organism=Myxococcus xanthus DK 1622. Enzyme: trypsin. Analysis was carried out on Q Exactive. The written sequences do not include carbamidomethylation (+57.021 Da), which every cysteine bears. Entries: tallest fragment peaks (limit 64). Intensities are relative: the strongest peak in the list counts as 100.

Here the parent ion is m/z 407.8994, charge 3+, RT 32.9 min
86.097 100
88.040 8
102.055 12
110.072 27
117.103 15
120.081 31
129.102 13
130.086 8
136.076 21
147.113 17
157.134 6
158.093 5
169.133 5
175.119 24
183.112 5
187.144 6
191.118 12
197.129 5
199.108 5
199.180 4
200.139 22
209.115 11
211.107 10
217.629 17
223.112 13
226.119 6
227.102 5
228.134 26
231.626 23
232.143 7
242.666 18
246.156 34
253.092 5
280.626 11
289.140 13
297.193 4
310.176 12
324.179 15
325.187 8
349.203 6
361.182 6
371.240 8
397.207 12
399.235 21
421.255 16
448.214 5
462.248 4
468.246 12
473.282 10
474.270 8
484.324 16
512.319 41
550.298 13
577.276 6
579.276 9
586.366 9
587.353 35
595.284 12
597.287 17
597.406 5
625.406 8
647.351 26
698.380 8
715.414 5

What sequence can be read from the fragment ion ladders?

In neutral form, the 3+ precursor at m/z 407.8994 has a mass of 1220.676 Da.

Reading from the C-terminal end, the y series starts at water plus a proton (19.018):
y1 147.113: +128.095 = K
y2 310.176: +163.063 = Y
y3 397.207: +87.031 = S
y4 468.246: +71.039 = A
y5 597.287: +129.041 = E
Gap from the last y ion to MH+: 624.40 = a gap (residues unknown)

b series read N-terminus first; origin at a proton (1.007):
b 399.235: +398.228 = a gap (residues unknown)
b 512.319: +113.084 = L/I
b 625.406: +113.087 = L/I

Reading, N- to C-terminus: {398.228}LLEASYK (unresolved stretches are given as masses). I and L are not distinguished.

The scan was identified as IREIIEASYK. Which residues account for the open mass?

398.228: IRE, 398.228 by calculation
Calculated mass 1220.676 Da; observed 1220.676 Da.

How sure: 99%
Fragment matches:
| m/z | ion |
|---|---|
| 86.10 | immonium L/I |
| 512.32 | b4 |
| 136.08 | immonium Y |
| 399.24 | b3 |
| 147.11 | y1 |
| 597.29 | y5 |
| 484.32 | a4 |
| 129.10 | y1-H2O |
| 310.18 | y2 |
| 102.06 | immonium E |
| 468.25 | y4 |
| 397.21 | y3 |
| 191.12 | b3-H2O^2+ |
| 579.28 | y5-H2O |
| 130.09 | y1-NH3 |
| 625.41 | b5 |
| 371.24 | a3 |
| 199.11 | y3^2+ |
| 597.41 | a5 |